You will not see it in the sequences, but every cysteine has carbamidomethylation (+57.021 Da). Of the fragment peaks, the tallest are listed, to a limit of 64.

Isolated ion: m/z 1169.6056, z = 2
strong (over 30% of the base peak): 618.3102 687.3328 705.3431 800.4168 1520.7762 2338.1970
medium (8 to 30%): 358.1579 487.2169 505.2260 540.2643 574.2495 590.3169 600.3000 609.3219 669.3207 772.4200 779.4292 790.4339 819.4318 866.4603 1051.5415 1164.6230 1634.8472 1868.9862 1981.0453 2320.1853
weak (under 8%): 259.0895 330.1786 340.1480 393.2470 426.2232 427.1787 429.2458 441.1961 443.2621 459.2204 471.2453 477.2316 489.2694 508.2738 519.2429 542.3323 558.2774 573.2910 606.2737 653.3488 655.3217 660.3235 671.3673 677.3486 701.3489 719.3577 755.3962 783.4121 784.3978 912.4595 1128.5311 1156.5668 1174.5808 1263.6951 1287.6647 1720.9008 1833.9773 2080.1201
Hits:
- EEVFLSIPCVLGQSGITDFVK | 99%
Modifications: only the fixed ones; Elemental formula: C106H168N24O33S; Mass error: +1.7 ppm; Explained intensity: 75%; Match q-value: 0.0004; Source protein: L-lactate dehydrogenase C chain (Ldhc, P00342); Location: 285-305
Fragment assignments:
  259.09 b2
  340.15 b3-H2O
  358.16 b3
  393.25 y3
  477.23 a4
  487.22 b4-H2O
  489.27 int EVFL
  505.23 b4
  508.27 y4
  590.32 a5
  600.30 b5-H2O
  609.32 y5
  618.31 b5
  655.32 int PCVLGQ
  677.35 a6
  687.33 b6-H2O
  705.34 b6
  779.43 y7
  800.42 b7-H2O
  866.46 y8
  1051.54 y10
  1156.57 b10-H2O
  1164.62 y11
  1174.58 b10
  1263.70 y12
  1287.66 b11
  1520.78 y14
  1720.90 y16
  1833.98 y17
  1981.05 y18
  2080.12 y19
  2338.20 p

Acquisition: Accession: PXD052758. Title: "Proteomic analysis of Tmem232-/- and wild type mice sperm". Organism: Mus musculus. Experimental condition: material: sperm from caudal epididymis; time: 8 weeks old; multiplexed genotypes: Tmem232 knockout and wild type. The protein sample was treated with trypsin for digestion. The data come from timsTOF Pro. Multiply charged fragments may be listed at their singly charged m/z, since the data were charge-deconvoluted.